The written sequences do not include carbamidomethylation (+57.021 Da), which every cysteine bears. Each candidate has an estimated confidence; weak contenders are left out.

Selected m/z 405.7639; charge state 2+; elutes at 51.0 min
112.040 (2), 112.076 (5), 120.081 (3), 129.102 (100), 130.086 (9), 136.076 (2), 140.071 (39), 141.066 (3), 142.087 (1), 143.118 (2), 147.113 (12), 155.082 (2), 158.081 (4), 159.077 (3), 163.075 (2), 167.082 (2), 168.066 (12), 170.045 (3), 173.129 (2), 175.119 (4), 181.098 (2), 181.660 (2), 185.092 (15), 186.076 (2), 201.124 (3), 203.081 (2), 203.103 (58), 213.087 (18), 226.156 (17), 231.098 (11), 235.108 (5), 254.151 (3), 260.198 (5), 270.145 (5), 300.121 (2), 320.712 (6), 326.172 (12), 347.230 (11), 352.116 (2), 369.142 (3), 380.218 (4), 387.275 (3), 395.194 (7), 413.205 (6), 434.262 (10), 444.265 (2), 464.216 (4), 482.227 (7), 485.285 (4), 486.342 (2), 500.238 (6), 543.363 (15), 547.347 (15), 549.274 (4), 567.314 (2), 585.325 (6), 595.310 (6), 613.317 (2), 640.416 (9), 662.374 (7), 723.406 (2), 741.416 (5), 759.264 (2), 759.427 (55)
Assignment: VAPGVLVR (90%)
PTMs: none
Elemental formula: C37H67N11O9
Error: +1.1 ppm
Explained intensity: 7%
Organism: Mycobacterium tuberculosis
Observed mass: 809.513 Da
Order taken from the database: V1-A2, L6-V7
What each peak is:
ion	m/z
y_5	543.363
y_6	640.416
y_6^2+	320.712
y_1	175.119
y_3	387.275
a_2	143.118
y_4	486.342
Probably co-isolated: TEPKPDLSSLK, charge 3, m/z 405.56; its peaks: y_1 147.113, b_2 231.098, y_2 260.198, y_3 347.230, y_4 434.262, y_5 547.347, y_6 662.374, y_7 759.427

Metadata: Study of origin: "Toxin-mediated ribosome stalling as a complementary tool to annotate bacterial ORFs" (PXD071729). Sample species: Mycobacterium tuberculosis H37Rv. The proteins had been digested by trypsin. Instrument = Orbitrap Eclipse.